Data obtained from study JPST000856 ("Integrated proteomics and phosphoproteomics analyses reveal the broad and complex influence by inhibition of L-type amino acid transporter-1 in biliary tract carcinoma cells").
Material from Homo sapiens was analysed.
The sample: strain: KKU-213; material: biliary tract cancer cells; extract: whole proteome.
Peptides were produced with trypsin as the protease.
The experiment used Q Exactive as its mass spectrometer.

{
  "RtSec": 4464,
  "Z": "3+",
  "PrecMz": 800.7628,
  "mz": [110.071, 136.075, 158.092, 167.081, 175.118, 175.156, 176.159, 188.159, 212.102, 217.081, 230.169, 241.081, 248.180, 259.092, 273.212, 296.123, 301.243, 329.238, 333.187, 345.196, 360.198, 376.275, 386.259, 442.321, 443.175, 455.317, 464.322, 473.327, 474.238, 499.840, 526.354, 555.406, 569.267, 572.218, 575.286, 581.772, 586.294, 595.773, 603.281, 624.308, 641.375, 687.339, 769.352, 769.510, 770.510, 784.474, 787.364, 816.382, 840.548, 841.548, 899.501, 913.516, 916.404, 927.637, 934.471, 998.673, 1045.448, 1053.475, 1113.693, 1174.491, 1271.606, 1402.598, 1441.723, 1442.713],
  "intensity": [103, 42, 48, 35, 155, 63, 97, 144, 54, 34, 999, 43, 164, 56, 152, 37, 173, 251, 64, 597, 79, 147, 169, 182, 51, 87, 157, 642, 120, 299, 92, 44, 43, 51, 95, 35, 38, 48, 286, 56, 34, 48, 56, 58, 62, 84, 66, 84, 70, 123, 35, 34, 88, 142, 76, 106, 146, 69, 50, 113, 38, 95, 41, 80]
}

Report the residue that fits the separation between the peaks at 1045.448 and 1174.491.
The interval measures 129.043 and matches glutamate (E), residue mass 129.043.

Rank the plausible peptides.
(tmt)-N(deam)EEPSEEEIDAPK(tmt)PK(tmt) (near certain)

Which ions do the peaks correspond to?
intact tag: 230.17
y2: 473.33
b1: 345.20
y5 2+: 499.84
b3: 603.28
y4 2+: 464.32
y1: 376.28
b7: 1045.45
y4: 927.64
b2: 474.24
b8: 1174.49
y5: 998.67
b10: 1402.60
a3: 575.29
internal APK(tmt): 526.35
b6: 916.40
y2-H2O: 455.32
b5: 787.36
b5-H2O: 769.35
internal EE: 259.09
internal PSEEE: 572.22
internal EEPS: 443.18
y6: 1113.69
internal EE-H2O: 241.08
y12 2+: 899.50
internal SE: 217.08
internal DAPK(tmt): 641.38

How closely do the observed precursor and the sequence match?
m/z (calc) = 800.7632; error = -0.4 ppm.

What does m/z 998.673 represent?
m/z 998.673 represents y5, namely the last 5 residues (APKPK), charge 1+.

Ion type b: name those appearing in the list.
b1, b2, b3, b5, b6, b7, b8 and b10.

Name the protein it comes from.
Nucleolar RNA helicase 2 (DDX21, Q9NR30), residues 117 to 131.